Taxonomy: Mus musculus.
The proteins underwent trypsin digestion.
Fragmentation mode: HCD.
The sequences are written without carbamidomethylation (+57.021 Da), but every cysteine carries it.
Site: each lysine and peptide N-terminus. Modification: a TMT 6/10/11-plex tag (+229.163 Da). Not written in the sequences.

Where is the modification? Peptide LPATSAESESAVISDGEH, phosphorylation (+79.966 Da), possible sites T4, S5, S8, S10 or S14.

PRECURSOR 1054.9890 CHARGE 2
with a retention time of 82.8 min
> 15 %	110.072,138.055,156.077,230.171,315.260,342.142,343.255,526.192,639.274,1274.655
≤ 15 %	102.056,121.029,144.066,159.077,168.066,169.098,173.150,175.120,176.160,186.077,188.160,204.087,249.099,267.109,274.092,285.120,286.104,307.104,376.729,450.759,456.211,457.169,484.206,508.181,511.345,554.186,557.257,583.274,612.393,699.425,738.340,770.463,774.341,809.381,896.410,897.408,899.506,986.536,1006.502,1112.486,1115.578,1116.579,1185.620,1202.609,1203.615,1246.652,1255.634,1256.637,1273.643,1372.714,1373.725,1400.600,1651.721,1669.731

Checked against b10 at 1202.609, b11 at 1273.643 and b12 at 1372.714: S14 fits, no fit for S10. Ion evidence (b10 at 1202.609, b11 at 1273.643 and b12 at 1372.714) fits S14, not S8. Ion(s) b7 at 899.506, b10 at 1202.609 and b11 at 1273.643: match for S14, no match for S5. The modification lies on S14, hence LPATSAESESAVIS[Phospho]DGEH.

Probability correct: 99%
Fragment assignments: immonium E (102.056), immonium H (110.072), y1 (156.077), SA internal (159.077), PA internal (169.098), tag ion (230.171), y2-18 (267.109), y2 (285.120), a1 (315.260), y3 (342.142), b1 (343.255), y4 (457.169), b3 (511.345), y5-98 (526.192), PATSAE internal (557.257), b4 (612.393), y6-98 (639.274), b5 (699.425), y7-98 (738.340), b6 (770.463), y8-98 (809.381), y9-98 (896.410), y9-98 13C (897.408), b7 (899.506), b8 (986.536), y11-98 (1112.486), b9 (1115.578), b9 13C (1116.579), b10 (1202.609), b10 13C (1203.615), b11-18 (1255.634), b11 (1273.643), b12 (1372.714), b12 13C (1373.725)